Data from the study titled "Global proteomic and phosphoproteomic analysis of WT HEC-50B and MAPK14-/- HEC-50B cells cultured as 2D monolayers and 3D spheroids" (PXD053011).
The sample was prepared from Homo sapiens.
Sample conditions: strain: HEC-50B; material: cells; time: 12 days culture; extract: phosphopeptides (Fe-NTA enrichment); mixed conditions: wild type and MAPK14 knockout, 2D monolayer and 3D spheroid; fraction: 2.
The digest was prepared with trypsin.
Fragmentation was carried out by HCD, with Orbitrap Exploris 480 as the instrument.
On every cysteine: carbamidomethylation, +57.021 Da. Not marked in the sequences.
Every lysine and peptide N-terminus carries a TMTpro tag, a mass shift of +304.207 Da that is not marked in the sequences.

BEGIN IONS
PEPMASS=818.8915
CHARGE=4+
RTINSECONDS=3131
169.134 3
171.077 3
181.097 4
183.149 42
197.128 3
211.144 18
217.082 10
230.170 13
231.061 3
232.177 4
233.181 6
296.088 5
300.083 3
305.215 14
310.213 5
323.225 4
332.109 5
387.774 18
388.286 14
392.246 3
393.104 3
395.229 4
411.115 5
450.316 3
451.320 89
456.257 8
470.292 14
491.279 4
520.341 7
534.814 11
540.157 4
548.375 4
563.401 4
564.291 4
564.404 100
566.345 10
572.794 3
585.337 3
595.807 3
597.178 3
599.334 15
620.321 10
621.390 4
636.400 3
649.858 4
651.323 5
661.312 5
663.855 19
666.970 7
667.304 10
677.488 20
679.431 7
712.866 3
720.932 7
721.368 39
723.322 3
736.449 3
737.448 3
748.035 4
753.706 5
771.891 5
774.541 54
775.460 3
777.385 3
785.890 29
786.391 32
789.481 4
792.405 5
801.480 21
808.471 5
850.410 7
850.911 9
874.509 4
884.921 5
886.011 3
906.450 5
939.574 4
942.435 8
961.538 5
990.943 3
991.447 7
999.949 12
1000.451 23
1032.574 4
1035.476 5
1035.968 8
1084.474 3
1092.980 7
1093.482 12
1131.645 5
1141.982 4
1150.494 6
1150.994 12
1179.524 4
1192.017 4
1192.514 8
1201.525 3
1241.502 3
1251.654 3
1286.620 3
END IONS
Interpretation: SKDEEEDEES(ph)DDADDTPILK
Chance of being right: 0.99
Modifications: phosphorylation on S10
Molecular formula: C115[13C]21H218N25[15N]6O58P
Precursor mass error: +1.3 ppm
Explained intensity: 65%
Bonds covered: 12 of 19
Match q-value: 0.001
Source protein: Histone acetyltransferase KAT6A (KAT6A, Q92794)
Protein positions: 1104-1123
Organism: Homo sapiens
Residues whose order the peaks leave open: K2-D3, S10-T16
Marked peaks:
183.149 → internal-PI-CO
211.144 → internal-PI
217.082 → internal-DT
231.061 → internal-DD
305.215 → whole tag
332.109 → internal-DDT
387.774 → y4^2+
392.246 → b1
451.320 → y1
470.292 → b3^2+
534.814 → b4^2+
564.404 → y2
599.334 → b5^2+
663.855 → b6^2+
677.488 → y3
721.368 → b7^2+
774.541 → y4
785.890 → b8^2+
786.391 → b8^2+ isotope
850.410 → b9^2+
850.911 → b9^2+ isotope
884.921 → b10-H3PO4^2+
939.574 → b3
942.435 → b11-H3PO4^2+
999.949 → b12-H3PO4^2+
1000.451 → b12-H3PO4^2+ isotope
1035.476 → b13-H3PO4^2+
1092.980 → b14-H3PO4^2+
1093.482 → b14-H3PO4^2+ isotope
1150.494 → b15-H3PO4^2+
1150.994 → b15-H3PO4^2+ isotope
1241.502 → b16-NH3^2+